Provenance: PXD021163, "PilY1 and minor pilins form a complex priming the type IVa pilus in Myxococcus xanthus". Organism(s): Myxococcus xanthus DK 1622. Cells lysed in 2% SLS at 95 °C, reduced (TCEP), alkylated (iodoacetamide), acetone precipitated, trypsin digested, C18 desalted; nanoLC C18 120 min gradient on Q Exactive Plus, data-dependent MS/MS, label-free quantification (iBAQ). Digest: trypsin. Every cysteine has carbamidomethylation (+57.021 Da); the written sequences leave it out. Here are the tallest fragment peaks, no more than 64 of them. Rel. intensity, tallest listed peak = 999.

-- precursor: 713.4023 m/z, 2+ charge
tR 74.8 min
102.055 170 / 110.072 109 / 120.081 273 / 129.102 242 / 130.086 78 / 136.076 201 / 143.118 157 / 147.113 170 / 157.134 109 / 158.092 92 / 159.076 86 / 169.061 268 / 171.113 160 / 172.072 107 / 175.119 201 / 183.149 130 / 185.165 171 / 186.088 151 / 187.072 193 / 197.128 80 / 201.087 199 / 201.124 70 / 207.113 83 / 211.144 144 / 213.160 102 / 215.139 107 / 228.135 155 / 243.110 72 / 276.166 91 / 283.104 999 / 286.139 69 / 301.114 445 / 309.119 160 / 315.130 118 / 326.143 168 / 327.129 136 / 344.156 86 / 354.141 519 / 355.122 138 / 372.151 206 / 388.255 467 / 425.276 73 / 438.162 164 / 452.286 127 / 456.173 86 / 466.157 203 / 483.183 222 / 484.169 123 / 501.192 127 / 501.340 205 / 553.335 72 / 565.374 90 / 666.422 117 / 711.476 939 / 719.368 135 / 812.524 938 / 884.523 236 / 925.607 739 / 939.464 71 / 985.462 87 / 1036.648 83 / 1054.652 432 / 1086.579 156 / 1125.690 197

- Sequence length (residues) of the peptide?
  14 residues in total.

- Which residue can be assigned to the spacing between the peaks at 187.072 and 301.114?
  The gap equals 114.042 and corresponds to asparagine (N), which has a residue mass of 114.043.

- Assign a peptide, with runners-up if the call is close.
  EGNAEITPLIGALK
ID confidence: 99%

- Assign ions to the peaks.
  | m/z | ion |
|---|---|
| 283.104 | b3-H2O |
| 711.476 | y7 |
| 812.524 | y8 |
| 925.607 | y9 |
| 354.141 | b4-H2O |
| 388.255 | y4 |
| 301.114 | b3 |
| 1054.652 | y10 |
| 169.061 | b2-H2O |
| 129.102 | y1-H2O |
| 483.183 | b5-H2O |
| 372.151 | b4 |
| 501.340 | y5 |
| 201.087 | internal AE |
| 1125.690 | y11 |
| 187.072 | b2 |
| 147.113 | y1 |
| 102.055 | a1 |
| 171.113 | internal IG |
| 143.118 | internal IG-CO |
| 186.088 | internal NA |
| 211.144 | internal PL |
| 355.122 | b4-NH3 |
| 183.149 | internal PL-CO |
| 452.286 | internal PLIGA |
| 501.192 | b5 |
| 484.169 | b5-NH3 |
| 315.130 | internal NAE |
| 215.139 | internal IT |
| 172.072 | internal GN |
| 158.092 | internal NA-CO |
| 565.374 | internal PLIGAL |
| 159.076 | a2 |
| 344.156 | a4 |
| 1036.648 | y10-H2O |
| 197.128 | internal IT-H2O |
| 130.086 | y1-NH3 |
| 425.276 | internal ITPL |
| 243.110 | internal GNA |